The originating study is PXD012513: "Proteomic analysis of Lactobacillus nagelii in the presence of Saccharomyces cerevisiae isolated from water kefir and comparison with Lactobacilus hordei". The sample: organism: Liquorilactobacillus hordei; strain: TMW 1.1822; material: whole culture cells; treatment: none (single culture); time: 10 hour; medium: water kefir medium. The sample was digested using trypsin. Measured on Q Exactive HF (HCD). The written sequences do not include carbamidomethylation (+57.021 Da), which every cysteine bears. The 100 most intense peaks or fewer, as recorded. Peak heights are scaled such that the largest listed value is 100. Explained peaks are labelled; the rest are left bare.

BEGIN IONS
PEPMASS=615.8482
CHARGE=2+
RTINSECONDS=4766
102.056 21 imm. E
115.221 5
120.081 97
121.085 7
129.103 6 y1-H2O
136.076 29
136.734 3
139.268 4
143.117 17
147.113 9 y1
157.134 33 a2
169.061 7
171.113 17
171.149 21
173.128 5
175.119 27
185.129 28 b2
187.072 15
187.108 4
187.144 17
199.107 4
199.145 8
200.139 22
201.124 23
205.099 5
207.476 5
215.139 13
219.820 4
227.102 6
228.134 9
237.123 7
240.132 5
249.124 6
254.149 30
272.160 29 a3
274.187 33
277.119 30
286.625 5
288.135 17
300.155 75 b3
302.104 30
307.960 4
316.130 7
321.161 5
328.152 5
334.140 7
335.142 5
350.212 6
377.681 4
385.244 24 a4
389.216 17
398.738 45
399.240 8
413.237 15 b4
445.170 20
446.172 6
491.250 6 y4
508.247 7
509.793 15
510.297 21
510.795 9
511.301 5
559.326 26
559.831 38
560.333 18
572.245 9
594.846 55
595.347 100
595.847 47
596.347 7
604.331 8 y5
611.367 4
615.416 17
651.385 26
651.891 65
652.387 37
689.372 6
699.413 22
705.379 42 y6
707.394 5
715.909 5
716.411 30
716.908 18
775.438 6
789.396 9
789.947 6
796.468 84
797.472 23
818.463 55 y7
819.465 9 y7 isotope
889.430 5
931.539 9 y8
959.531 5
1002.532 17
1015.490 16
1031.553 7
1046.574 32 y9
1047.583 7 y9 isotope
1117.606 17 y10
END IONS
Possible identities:
  IADILTLNTEK - high
Mods: none; Molecular formula: C54H95N13O19; Error: -4.0 ppm; Explained intensity: 23%; Bonds covered: 8 of 10; Neutral mass: 1229.682 Da